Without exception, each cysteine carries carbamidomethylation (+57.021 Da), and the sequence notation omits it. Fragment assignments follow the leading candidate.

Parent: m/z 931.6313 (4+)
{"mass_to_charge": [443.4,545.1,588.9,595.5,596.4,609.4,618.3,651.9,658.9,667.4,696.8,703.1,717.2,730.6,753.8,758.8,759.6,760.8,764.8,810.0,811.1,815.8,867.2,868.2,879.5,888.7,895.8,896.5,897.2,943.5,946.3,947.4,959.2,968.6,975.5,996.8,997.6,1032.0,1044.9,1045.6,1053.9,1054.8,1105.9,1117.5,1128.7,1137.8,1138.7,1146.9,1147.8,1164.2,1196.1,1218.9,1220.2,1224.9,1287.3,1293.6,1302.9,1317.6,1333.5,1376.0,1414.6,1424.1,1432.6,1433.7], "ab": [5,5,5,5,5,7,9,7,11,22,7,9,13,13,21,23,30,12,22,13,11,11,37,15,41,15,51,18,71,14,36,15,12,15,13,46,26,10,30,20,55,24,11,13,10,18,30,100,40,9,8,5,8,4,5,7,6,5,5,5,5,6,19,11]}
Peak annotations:
618.3: b11-H3PO4^2+
651.9: y13^2+
667.4: b11^2+
717.2: b5
759.6: y16^2+
764.8: y23^3+
810.0: b13^2+
867.2: y18^2+
895.8: y19^2+
946.3: y20^2+
996.8: y21^2+ or b17^2+
1053.9: y22^2+
1128.7: y11
1146.9: y23^2+
1196.1: y24^2+
1224.9: y25^2+
1333.5: b11
1414.6: b12-H2O
1424.1: b26^2+
1432.6: b12
1433.7: b12 M+1
Peptide: HPS(ph)WEEEEDGGVWNTTGSQGSASSHNSASWGQGGK (fairly high, 90%)
Chemical formula: C152H216N47O62P
Precursor mass error: +0.8 ppm
Share of listed intensity explained: 44%
Bonds covered: 12 of 34
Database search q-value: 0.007
Protein: Trinucleotide repeat-containing gene 6B protein (TNRC6B, Q9UPQ9)
Location: 1009-1043
Taxon: Homo sapiens
Observed mass: 3722.496 Da
Order not fixed by the main ion series: H1-E5, E6-G10, N14-T15, S18-Q19, G20-A22, H25-N26, S27-K35

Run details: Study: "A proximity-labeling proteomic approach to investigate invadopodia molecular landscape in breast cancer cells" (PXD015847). This one is from Homo sapiens. Sample details: strain: MDA-MB-231; material: cells; extract: avidin pulldown of biotinylated proteins. The enzyme used for digestion was trypsin. Mass spectrometer used: LTQ Orbitrap Velos. Fragments were measured at unit resolution, so match them within 0.5 m/z.